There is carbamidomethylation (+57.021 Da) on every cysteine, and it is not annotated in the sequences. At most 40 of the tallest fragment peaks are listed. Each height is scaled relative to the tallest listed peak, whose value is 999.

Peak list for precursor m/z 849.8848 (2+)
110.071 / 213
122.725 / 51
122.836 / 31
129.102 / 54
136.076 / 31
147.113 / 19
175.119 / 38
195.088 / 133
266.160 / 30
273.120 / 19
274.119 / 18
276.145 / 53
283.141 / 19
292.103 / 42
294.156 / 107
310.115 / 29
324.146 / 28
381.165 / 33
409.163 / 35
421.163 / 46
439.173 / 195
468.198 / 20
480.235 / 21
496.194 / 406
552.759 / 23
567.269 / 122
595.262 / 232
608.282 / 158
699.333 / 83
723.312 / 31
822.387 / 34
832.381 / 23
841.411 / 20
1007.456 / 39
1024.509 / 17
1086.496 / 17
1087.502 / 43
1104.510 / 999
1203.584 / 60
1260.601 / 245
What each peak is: [(110.071, "imm H"), (175.119, "y1"), (195.088, "internal HG"), (274.119, "a2"), (283.141, "internal PGQ"), (294.156, "internal HGV"), (324.146, "internal WH"), (381.165, "internal WHG"), (421.163, "b3-H2O"), (439.173, "b3"), (468.198, "a4"), (480.235, "internal WHGV"), (496.194, "b4"), (552.759, "y11++"), (567.269, "a5"), (595.262, "b5"), (608.282, "y6"), (699.333, "y14++"), (723.312, "y7"), (1007.456, "y10"), (1086.496, "y11-H2O"), (1104.510, "y11"), (1203.584, "y12"), (1260.601, "y13")]
Ranking:
  DWHGVPGQVDAAM[Dioxidation]AGR (0.85)
PTMs: dioxidation on M13
Calculated mass: 1697.7580 Da
Cleavages seen: 8 of 15
Organism: Homo sapiens
Precursor neutral mass: 1697.755 Da

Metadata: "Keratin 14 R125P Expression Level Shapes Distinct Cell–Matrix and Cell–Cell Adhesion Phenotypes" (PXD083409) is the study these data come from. Organism(s): Homo sapiens. Recorded for this sample: material: integrin adhesion complexes from keratinocytes; time: 72 h culture; extract: DTBP-crosslinked integrin adhesion complex isolation, in-gel trypsin digestion. The enzyme used for digestion was trypsin. Acquisition was done on Q Exactive HF.